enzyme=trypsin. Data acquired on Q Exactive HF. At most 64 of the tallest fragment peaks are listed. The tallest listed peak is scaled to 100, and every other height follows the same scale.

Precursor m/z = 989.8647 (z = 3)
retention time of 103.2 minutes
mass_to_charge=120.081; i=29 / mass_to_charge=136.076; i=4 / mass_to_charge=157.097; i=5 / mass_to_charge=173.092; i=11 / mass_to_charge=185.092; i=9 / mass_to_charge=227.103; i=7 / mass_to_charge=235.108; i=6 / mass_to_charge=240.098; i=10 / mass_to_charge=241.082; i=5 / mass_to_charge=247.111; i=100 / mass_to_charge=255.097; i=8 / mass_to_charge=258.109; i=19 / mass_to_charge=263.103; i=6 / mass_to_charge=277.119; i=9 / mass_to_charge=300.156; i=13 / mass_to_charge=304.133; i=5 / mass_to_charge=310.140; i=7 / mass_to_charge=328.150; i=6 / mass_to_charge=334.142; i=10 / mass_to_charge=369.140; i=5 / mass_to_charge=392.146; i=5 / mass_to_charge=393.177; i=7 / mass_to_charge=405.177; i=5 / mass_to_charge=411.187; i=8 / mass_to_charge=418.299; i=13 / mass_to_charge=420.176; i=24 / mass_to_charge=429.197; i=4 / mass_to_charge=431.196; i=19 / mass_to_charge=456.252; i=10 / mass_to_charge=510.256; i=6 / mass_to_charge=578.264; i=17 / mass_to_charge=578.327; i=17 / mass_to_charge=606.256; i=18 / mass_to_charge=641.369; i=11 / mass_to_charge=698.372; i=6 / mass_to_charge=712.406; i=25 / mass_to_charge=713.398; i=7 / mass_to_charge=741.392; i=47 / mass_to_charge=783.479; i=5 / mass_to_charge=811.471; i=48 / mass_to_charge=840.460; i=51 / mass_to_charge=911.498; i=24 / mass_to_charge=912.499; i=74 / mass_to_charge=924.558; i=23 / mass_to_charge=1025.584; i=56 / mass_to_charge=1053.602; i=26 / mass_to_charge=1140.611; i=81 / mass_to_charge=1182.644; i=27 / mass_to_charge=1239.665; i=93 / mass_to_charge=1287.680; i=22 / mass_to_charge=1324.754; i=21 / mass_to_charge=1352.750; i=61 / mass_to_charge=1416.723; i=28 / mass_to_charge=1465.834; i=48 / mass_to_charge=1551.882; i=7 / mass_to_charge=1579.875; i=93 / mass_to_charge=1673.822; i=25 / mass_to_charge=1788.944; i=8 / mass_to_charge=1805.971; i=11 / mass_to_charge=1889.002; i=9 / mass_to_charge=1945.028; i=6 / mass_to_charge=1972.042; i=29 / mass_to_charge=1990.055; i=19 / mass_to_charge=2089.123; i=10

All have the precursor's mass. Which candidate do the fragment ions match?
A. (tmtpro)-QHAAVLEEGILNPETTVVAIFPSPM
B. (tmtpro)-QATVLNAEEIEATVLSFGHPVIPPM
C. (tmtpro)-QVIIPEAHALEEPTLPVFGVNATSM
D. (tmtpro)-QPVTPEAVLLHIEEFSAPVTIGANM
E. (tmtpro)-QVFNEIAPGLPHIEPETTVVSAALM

A. The matched b and y ions number 15 for A, 1 for B, 0 for C, 1 for D and 0 for E.

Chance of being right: 99%
Annotation: 247.111 (y2), 334.142 (y3), 431.196 (y4), 578.264 (y5), 641.369 (b3), 712.406 (b4), 811.471 (b5), 924.558 (b6), 1053.602 (b7), 1182.644 (b8), 1239.665 (b9), 1352.750 (b10), 1465.834 (b11), 1579.875 (b12), 1805.971 (b14), 1788.944 (b14-NH3), 1889.002 (b15-H2O), 1990.055 (b16-H2O), 2089.123 (b17-H2O), 783.479 (a5), 1324.754 (a10), 1551.882 (a12), 157.097 (int PS-CO), 185.092 (int PS), 227.103 (int PE), 300.156 (int EGI), 310.140 (int PET-H2O), 328.150 (int PET), 429.197 (int LEEG), 120.081 (immonium F)